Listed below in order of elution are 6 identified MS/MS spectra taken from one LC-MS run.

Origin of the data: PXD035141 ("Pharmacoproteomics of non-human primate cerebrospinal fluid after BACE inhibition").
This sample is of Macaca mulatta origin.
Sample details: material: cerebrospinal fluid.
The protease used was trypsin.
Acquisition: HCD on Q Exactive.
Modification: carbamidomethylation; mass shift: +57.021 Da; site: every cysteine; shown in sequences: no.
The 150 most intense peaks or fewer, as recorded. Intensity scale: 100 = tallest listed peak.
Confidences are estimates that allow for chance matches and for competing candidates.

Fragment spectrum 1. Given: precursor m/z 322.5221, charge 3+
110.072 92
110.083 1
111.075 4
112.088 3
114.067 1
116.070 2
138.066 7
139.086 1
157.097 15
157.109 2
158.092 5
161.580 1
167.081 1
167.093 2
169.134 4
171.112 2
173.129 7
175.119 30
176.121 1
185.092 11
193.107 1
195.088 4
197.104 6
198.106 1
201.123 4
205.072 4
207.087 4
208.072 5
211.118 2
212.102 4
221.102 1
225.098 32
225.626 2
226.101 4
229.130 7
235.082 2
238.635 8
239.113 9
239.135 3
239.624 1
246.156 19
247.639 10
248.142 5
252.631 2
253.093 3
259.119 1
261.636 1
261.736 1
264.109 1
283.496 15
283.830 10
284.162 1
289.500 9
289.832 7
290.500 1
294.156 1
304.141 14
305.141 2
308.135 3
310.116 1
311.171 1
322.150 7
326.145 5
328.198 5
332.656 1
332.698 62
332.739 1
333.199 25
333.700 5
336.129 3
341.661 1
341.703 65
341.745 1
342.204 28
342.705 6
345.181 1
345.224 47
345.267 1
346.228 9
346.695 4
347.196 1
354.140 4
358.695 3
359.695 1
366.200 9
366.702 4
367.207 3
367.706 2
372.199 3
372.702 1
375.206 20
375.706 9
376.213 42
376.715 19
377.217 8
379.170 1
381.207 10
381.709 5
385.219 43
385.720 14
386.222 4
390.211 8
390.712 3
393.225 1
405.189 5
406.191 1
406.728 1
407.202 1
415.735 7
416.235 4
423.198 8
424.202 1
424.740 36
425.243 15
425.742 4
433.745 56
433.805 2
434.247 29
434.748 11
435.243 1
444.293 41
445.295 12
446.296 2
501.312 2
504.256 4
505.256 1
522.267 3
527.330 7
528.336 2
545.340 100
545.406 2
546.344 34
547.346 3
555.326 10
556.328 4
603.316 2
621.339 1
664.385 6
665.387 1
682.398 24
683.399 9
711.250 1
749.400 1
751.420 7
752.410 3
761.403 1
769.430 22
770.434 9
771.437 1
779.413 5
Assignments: 175.119 y(1), 246.156 y(2), 345.224 y(3), 444.293 y(4), 545.340 y(5), 682.398 y(6), 341.703 y(6)^2+, 769.430 y(7), 385.219 y(7)^2+, 433.745 y(8)^2+, 289.500 y(8)^3+, 522.267 b(5), 261.636 b(5)^2+, 621.339 b(6), 311.171 b(6)^2+, 157.109 y(1)-H2O, 158.092 y(1)-NH3, 229.130 y(2)-NH3, 328.198 y(3)-NH3, 527.330 y(5)-H2O, 664.385 y(6)-H2O, 332.698 y(6)-H2O^2+, 751.420 y(7)-H2O, 752.410 y(7)-NH3, 376.213 y(7)-H2O^2+, 424.740 y(8)-H2O^2+, 504.256 b(5)-H2O, 252.631 b(5)-H2O^2+, 169.134 a(2), 157.097 int. PS-CO, 167.081 int. PS-H2O, 171.112 int. VA, 173.129 int. TV-CO, 185.092 int. PS, 197.104 int. SH-CO, 201.123 int. TV, 207.087 int. SH-H2O, 211.118 int. HT-CO, 221.102 int. HT-H2O, 225.098 int. SH, 239.113 int. HT, 304.141 int. PSH-H2O, 308.135 int. SHT-H2O, 322.150 int. PSH, 326.145 int. SHT, 423.198 int. PSHT, 110.072 Imm-H, 112.088 Imm-R-NH3, 111.075 Imm-H isotope, 176.121 y(1) isotope, 198.106 int. SH-CO isotope, 226.101 int. SH isotope, 289.832 y(8)^3+ isotope, 305.141 int. PSH-H2O isotope, 333.199 y(6)-H2O^2+ isotope, 333.700 y(6)-H2O^2+ 2nd isotope, 342.204 y(6)^2+ isotope, 342.705 y(6)^2+ 2nd isotope, 346.228 y(3) isotope, 376.715 y(7)-H2O^2+ isotope, 377.217 y(7)-H2O^2+ 2nd isotope, 385.720 y(7)^2+ isotope, 386.222 y(7)^2+ 2nd isotope, 424.202 int. PSHT isotope, 425.243 y(8)-H2O^2+ isotope, 425.742 y(8)-H2O^2+ 2nd isotope, 434.247 y(8)^2+ isotope, 434.748 y(8)^2+ 2nd isotope, 445.295 y(4) isotope, 446.296 y(4) 2nd isotope, 505.256 b(5)-H2O isotope, 528.336 y(5)-H2O isotope, 546.344 y(5) isotope, 547.346 y(5) 2nd isotope, 665.387 y(6)-H2O isotope, 683.399 y(6) isotope, 770.434 y(7) isotope, 771.437 y(7) 2nd isotope
Candidate: VPSHTVVAR
Estimated probability: 99%
Observed mass: 964.544 Da

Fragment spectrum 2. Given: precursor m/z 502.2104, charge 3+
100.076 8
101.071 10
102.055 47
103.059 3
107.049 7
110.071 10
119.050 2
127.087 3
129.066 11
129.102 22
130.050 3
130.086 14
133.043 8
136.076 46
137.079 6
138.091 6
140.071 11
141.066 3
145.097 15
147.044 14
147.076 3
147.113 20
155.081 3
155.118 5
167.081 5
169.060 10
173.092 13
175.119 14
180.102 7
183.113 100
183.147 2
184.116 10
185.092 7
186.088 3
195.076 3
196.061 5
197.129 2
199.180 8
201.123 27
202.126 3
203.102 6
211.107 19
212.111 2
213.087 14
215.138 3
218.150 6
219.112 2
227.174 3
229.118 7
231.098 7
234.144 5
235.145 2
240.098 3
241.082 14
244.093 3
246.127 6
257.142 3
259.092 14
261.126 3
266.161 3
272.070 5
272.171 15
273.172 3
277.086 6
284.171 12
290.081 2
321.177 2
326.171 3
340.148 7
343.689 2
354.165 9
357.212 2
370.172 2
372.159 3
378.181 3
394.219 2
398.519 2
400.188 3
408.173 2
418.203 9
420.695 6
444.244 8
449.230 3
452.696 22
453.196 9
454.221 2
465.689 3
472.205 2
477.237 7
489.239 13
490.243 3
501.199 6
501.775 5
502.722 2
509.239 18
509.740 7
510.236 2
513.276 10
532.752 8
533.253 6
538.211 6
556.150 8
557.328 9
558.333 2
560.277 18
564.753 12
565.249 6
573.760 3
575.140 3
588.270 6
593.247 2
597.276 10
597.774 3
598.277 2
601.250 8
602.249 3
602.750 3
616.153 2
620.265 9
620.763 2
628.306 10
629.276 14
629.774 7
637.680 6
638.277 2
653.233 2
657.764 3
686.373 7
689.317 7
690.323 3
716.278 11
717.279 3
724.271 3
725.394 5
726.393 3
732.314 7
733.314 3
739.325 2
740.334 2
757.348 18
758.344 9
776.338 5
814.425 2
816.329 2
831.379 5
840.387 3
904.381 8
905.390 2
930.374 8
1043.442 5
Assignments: 175.119 y(1), 472.205 y(3), 601.250 y(4), 716.278 y(5), 408.173 y(6)^2+, 930.374 y(7), 465.689 y(7)^2+, 173.092 b(2), 593.247 y(9)-H2O^2+, 657.764 y(10)-H2O^2+, 155.081 b(2)-H2O, 145.097 a(2), 102.055 Imm-E, 110.071 Imm-H, 133.043 Imm-C(cam), 103.059 Imm-E isotope, 602.249 y(4) isotope, 717.279 y(5) isotope
Candidate: ATECLDVDECHR
Estimated probability: 90%
Observed mass: 1503.609 Da

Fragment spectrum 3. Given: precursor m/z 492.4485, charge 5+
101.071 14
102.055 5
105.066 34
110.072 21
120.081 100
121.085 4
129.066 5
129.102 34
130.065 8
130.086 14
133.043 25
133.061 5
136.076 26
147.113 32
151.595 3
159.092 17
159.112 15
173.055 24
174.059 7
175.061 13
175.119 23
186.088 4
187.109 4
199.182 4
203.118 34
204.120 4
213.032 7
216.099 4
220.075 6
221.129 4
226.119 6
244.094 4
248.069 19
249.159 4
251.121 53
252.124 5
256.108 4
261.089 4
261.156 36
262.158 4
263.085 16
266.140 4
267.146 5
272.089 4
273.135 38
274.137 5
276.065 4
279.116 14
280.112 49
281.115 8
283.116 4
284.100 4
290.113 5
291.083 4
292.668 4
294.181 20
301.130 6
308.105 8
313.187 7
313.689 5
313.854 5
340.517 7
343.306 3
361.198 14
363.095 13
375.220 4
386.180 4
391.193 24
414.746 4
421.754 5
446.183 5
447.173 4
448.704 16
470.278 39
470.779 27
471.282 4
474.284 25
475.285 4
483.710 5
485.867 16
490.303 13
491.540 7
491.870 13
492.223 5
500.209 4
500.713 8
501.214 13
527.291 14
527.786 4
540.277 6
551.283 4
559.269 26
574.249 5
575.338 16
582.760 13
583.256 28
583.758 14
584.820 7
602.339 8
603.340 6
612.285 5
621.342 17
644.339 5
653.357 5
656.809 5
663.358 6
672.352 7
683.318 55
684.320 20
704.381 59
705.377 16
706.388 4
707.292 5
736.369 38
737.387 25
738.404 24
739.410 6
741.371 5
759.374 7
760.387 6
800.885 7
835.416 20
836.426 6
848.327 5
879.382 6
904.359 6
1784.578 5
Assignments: 175.119 y(1), 421.754 y(7)^2+, 470.278 y(8)^2+, 313.854 y(8)^3+, 527.291 y(9)^2+, 663.358 y(12)^2+, 800.885 y(14)^2+, 446.183 b(3), 559.269 b(4), 672.352 b(5), 759.374 b(6), 741.371 b(6)-H2O, 133.043 a(1), 101.071 Imm-Q, 102.055 Imm-E, 470.779 y(8)^2+ isotope, 471.282 y(8)^2+ 2nd isotope
Candidate: CREILSVDCSANNPAQAQLRR
Estimated probability: 90%
Observed mass: 2457.206 Da

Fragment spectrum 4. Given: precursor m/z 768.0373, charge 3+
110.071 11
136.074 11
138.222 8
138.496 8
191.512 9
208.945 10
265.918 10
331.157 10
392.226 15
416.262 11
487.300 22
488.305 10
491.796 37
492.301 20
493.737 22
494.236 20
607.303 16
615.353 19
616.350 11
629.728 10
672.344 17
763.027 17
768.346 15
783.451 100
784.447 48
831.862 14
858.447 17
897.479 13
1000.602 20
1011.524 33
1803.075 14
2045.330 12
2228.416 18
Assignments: 416.262 y(3), 487.300 y(4), 615.353 y(5), 783.451 y(7), 392.226 y(7)^2+, 897.479 y(8), 1011.524 y(9), 672.344 b(5), 858.447 b(7), 488.305 y(4) isotope, 784.447 y(7) isotope
Candidate: CREILSVDCSANNPAQAQLR
Estimated probability: 90%
Observed mass: 2301.090 Da

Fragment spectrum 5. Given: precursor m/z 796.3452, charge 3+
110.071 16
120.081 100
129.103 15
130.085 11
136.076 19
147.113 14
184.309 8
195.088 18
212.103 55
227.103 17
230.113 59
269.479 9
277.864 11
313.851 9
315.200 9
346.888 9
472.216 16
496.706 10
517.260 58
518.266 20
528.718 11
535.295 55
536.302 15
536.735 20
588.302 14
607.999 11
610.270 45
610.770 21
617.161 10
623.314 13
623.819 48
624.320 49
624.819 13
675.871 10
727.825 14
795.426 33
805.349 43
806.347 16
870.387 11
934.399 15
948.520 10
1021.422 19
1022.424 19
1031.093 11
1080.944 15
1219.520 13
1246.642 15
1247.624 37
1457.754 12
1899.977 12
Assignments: 147.113 y(1), 517.260 y(5), 588.302 y(6), 805.349 y(8), 934.399 y(9), 1021.422 y(10), 472.216 b(7)^2+, 536.735 b(8)^2+, 1219.520 b(9), 610.270 b(9)^2+, 129.103 y(1)-H2O, 130.085 y(1)-NH3, 110.071 Imm-H, 120.081 Imm-F, 518.266 y(5) isotope, 610.770 b(9)^2+ isotope, 806.347 y(8) isotope, 1022.424 y(10) isotope
Candidate: INHCRFDEFFSEGCAPGSEK
Estimated probability: 90%
Observed mass: 2386.014 Da

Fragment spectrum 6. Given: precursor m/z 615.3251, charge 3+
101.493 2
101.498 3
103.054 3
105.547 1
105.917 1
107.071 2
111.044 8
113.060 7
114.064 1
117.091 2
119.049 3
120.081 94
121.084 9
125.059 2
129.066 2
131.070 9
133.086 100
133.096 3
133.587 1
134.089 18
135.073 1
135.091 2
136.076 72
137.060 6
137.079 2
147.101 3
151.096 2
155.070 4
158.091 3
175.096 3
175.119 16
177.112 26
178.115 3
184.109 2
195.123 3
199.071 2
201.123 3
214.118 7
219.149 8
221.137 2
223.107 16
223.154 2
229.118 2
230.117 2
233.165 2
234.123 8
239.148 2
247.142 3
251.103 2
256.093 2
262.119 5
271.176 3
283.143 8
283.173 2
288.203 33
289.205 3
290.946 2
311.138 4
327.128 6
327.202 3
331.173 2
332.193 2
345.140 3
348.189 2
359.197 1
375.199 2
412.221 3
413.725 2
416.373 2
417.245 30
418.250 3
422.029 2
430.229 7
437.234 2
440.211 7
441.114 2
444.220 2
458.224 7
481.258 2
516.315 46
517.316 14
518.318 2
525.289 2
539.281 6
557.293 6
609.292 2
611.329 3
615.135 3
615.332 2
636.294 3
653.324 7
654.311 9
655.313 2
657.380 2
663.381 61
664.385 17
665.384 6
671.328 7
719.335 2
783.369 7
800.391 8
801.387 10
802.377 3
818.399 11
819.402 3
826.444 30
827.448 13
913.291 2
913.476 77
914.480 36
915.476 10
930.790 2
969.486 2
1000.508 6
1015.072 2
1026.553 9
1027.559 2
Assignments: 175.119 y(1), 288.203 y(2), 417.245 y(3), 516.315 y(4), 663.381 y(5), 332.193 y(5)^2+, 826.444 y(6), 413.725 y(6)^2+, 913.476 y(7), 1026.553 y(8), 129.066 b(2), 230.117 b(3), 345.140 b(4), 458.224 b(5), 557.293 b(6), 671.328 b(7), 818.399 b(8), 158.091 y(1)-NH3, 271.176 y(2)-NH3, 327.128 b(4)-H2O, 440.211 b(5)-H2O, 539.281 b(6)-H2O, 653.324 b(7)-H2O, 654.311 b(7)-NH3, 800.391 b(8)-H2O, 801.387 b(8)-NH3, 1000.508 b(10)-H2O, 430.229 a(5), 201.123 int. LS, 214.118 int. VN, 219.149 int. FV-CO, 223.107 int. SY-CO, 229.118 int. DL, 234.123 int. NF-CO, 247.142 int. FV, 251.103 int. SY, 262.119 int. NF, 283.143 int. YF-CO, 311.138 int. YF, 327.202 int. LVN, 348.189 int. FLS, 375.199 int. NFL, 120.081 Imm-F, 136.076 Imm-Y, 121.084 Imm-F isotope, 137.079 Imm-Y isotope, 289.205 y(2) isotope, 418.250 y(3) isotope, 517.316 y(4) isotope, 518.318 y(4) 2nd isotope, 655.313 b(7)-NH3 isotope, 664.385 y(5) isotope, 665.384 y(5) 2nd isotope, 819.402 b(8) isotope, 827.448 y(6) isotope, 914.480 y(7) isotope, 915.476 y(7) 2nd isotope, 1027.559 y(8) isotope
Candidate: AGTDLVNFLSYFVELR
Estimated probability: 99%
Observed mass: 1842.953 Da